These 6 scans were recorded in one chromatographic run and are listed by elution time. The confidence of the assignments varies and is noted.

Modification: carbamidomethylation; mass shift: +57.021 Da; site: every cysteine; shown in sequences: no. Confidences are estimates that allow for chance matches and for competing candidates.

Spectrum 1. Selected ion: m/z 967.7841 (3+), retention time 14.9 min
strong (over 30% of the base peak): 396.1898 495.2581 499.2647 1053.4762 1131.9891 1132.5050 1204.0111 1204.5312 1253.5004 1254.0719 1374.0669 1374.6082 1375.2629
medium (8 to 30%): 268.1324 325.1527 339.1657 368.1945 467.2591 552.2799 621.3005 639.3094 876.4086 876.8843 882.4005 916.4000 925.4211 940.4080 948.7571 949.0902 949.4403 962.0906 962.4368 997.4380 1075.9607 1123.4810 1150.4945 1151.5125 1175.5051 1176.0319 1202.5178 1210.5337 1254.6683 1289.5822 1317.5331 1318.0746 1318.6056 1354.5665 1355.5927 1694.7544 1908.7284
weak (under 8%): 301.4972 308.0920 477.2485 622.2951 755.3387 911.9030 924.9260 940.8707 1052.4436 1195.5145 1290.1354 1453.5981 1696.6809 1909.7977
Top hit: GPP[Oxidation]GAVGSP[Oxidation]GVNGAP[Oxidation]GEAGRDGNPGNDGPP[Oxidation]GR (35%)
Ions assigned:
* 499.2647 = y(5)
* 1204.0111 = y(26)^2
* 1053.4762 = y(11)
* 1131.9891 = y(24)^2
* 495.2581 = b(6)
* 396.1898 = b(5)
* 639.3094 = b(8)
* 621.3005 = b(8)-H2O
* 1175.5051 = y(25)^2
* 467.2591 = a(6)
* 552.2799 = b(7)
* 997.4380 = y(21)^2
* 940.4080 = y(20)^2
* 368.1945 = a(5)
* 962.0906 = p-NH3^3
* 1150.4945 = y(12)-H2O
* 325.1527 = b(4)
* 925.4211 = b(21)^2+i
* 268.1324 = b(3)
* 339.1657 = int(PP[Oxidation]GA)
* 1355.5927 = b(31)-NH3^2
* 916.4000 = b(21)-NH3^2
* 1123.4810 = y(24)-NH3^2
* 882.4005 = y(9)
* 924.9260 = b(21)^2
* 1195.5145 = y(26)-NH3^2
* 477.2485 = b(6)-H2O
* 911.9030 = y(19)^2

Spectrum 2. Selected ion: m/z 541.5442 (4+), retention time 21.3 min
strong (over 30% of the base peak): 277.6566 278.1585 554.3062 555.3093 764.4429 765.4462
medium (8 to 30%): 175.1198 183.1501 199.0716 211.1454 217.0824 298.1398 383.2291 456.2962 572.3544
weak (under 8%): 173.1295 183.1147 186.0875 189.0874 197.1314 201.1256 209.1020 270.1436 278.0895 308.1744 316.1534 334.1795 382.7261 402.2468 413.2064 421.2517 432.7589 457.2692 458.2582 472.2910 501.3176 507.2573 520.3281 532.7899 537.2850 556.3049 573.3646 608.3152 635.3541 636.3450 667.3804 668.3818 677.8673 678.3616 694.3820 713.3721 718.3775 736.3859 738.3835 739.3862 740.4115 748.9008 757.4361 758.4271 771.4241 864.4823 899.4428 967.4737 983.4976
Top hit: AHVIVM[Oxidation]AATNRPN[Deamidated]SIDPALR (50%); or AHVIVM[Oxidation]AATN[Deamidated]RPNSIDPALR (15%)
Ions assigned, taking the likeliest candidate:
* 456.2962 = y(4)
* 175.1198 = y(1)
* 520.3281 = b(5)
* 308.1744 = b(3)
* 667.3804 = y(6)-NH3
* 677.8673 = y(12)^2
* 421.2517 = b(4)
* 209.1020 = b(2)
* 537.2850 = p-NH3^4
* 334.1795 = b(6)^2
* 771.4241 = y(7)
* 713.3721 = y(13)^2
* 748.9008 = y(14)^2
* 738.3835 = b(7)
* 983.4976 = y(9)

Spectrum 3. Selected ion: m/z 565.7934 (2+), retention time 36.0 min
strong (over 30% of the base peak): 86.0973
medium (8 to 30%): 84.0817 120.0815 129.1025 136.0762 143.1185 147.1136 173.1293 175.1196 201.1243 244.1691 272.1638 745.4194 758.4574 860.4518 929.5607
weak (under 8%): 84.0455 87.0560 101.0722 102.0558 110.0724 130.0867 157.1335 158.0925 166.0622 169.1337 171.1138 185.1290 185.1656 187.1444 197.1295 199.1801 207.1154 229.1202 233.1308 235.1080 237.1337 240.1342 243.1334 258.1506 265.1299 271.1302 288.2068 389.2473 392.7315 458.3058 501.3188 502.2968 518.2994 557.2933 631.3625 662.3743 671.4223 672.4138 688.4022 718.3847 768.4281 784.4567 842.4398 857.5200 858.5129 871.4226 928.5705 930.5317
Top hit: [Formyl]-EIDGGLETLR (85%)
PTMs: formylation on the N-terminus; Protein match: Electron transfer flavoprotein subunit beta (ETFB, P38117)
Ions assigned:
* 86.0973 = imm(L/I)
* 175.1196 = y(1)
* 745.4194 = y(7)
* 860.4518 = y(8)
* 518.2994 = y(4)
* 84.0455 = imm(E-H2O)
* 102.0558 = imm(E)
* 288.2068 = y(2)
* 271.1302 = b(2)
* 688.4022 = y(6)
* 842.4398 = y(8)-H2O
* 243.1334 = a(2)
* 389.2473 = y(3)
* 158.0925 = y(1)-NH3

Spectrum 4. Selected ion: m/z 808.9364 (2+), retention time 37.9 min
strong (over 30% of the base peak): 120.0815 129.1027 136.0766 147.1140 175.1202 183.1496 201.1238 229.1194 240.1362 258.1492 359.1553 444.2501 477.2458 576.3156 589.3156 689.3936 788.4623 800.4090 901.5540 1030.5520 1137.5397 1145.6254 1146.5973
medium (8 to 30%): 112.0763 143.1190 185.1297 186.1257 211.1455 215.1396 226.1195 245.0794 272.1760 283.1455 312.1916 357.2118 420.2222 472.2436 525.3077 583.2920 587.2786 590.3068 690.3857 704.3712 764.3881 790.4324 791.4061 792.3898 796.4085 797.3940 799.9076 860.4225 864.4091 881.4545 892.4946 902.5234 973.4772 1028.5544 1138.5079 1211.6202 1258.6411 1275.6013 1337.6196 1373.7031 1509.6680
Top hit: K[Formyl]SDIDEIVLVGGSTR (55%); or KS[Formyl]DIDEIVLVGGSTR (25%); or [Formyl]-KSDIDEIVLVGGSTR (10%)
Protein match: Endoplasmic reticulum chaperone BiP (HSPA5, P11021)
Ions assigned, taking the likeliest candidate:
* 175.1202 = y(1)
* 477.2458 = y(5)
* 788.4623 = y(8)
* 689.3936 = y(7)
* 1145.6254 = y(11)
* 129.1027 = a(1)
* 359.1553 = b(3)
* 576.3156 = y(6)
* 901.5540 = y(9)
* 800.4090 = p-NH3^2
* 444.2501 = a(4)
* 420.2222 = y(4)
* 226.1195 = b(2)-H2O
* 587.2786 = b(5)
* 472.2436 = b(4)

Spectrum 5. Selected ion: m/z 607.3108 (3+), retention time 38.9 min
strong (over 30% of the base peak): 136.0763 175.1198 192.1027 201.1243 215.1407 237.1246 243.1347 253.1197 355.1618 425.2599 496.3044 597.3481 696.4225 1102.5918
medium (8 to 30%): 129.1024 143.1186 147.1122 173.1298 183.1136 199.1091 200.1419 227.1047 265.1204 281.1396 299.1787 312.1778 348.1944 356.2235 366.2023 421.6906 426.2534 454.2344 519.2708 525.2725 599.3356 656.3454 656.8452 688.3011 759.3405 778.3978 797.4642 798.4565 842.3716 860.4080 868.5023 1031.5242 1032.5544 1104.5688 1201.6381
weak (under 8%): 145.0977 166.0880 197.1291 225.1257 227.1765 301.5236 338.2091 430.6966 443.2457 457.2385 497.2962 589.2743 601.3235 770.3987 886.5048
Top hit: YTPEQVAM[Dioxidation]ATVTALHR (90%)
PTMs: dioxidation on M8; Protein match: Fructose-bisphosphate aldolase B (ALDOB, P05062)
Ions assigned:
* 597.3481 = y(5)
* 237.1246 = a(2)
* 136.0763 = imm(Y)
* 355.1618 = int(PEQ)
* 175.1198 = y(1)
* 201.1243 = int(TV)
* 696.4225 = y(6)
* 425.2599 = y(3)
* 496.3044 = y(4)
* 227.1047 = int(PE)
* 797.4642 = y(7)
* 265.1204 = b(2)
* 778.3978 = y(14)^2
* 868.5023 = y(8)
* 454.2344 = int(PEQV)
* 1201.6381 = y(11)
* 199.1091 = int(TP)
* 688.3011 = int(PEQVAM[Dioxidation])
* 1031.5242 = y(9)
* 312.1778 = y(2)
* 173.1298 = int(TV-CO)
* 299.1787 = y(5)^2
* 519.2708 = y(14)^3
* 656.8452 = y(12)-NH3^2
* 183.1136 = int(TV-H2O)
* 656.3454 = y(12)-H2O^2
* 601.3235 = y(11)^2

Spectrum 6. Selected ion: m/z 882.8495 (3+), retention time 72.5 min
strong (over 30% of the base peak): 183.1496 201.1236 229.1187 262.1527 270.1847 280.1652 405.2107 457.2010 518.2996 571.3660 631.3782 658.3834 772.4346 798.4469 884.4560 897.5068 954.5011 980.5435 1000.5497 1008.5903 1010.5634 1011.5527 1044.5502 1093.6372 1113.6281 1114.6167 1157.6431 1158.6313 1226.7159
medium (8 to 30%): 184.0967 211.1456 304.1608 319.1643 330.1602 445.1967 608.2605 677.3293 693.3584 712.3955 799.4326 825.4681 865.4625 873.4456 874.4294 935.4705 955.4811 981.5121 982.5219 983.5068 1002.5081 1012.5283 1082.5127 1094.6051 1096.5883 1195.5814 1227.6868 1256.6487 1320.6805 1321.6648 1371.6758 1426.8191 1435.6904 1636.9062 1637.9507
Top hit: VAVLGASGGIGQPLSLLLK[Succinyl]NSPLVSR (40%)
Ions assigned:
* 772.4346 = y(7)
* 1000.5497 = y(8)
* 1113.6281 = y(9)
* 1010.5634 = b(12)
* 262.1527 = y(2)
* 571.3660 = y(5)
* 270.1847 = b(3)
* 658.3834 = y(6)
* 1226.7159 = y(10)
* 825.4681 = b(10)
* 1227.6868 = b(25)-H2O^2
* 982.5219 = y(8)-H2O
* 1426.8191 = y(12)
* 983.5068 = y(8)-NH3
* 712.3955 = b(9)
* 1096.5883 = y(9)-NH3

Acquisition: Source organism: Homo sapiens. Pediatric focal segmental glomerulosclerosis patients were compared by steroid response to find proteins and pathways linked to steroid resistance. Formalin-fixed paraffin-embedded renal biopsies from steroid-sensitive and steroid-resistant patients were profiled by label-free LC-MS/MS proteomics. Recorded for this sample: material: kidney biopsy, formalin-fixed paraffin-embedded; clinical group: focal segmental glomerulosclerosis (children). Proteins were subjected to digestion with trypsin. These are HCD spectra acquired on Q Exactive HF.